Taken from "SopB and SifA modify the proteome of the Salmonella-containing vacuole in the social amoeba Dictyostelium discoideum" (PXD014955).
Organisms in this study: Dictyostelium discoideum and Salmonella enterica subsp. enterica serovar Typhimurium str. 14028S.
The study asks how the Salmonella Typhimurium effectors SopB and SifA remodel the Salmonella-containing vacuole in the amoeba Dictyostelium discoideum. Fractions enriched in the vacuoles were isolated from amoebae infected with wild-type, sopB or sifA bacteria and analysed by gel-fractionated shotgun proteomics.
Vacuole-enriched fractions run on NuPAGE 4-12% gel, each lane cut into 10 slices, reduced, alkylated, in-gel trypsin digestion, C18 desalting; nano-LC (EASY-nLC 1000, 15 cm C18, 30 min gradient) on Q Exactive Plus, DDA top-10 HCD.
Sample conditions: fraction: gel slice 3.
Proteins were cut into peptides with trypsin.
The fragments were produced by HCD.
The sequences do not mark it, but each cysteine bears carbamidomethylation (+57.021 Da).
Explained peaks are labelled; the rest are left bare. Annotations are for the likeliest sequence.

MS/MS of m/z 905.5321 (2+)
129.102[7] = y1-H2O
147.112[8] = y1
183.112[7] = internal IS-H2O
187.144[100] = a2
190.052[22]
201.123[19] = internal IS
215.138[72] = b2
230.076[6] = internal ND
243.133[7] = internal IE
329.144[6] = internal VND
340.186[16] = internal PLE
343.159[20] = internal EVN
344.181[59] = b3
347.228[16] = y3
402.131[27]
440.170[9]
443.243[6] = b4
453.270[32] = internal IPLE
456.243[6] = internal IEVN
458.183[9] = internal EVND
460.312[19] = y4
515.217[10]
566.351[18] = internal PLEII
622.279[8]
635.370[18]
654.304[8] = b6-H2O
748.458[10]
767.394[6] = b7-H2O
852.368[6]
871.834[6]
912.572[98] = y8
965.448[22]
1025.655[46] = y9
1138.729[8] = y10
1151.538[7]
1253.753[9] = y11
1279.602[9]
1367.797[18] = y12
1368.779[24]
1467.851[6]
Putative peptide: TIEVNDIIPLEIISIK, almost certain
Share of listed intensity explained: 77% | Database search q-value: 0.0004 | Protein: HAT repeat-containing protein (DDB_G0290181, Q54GG4) | Location: 403-418 | Species: Dictyostelium discoideum | Precursor neutral mass: 1809.050 Da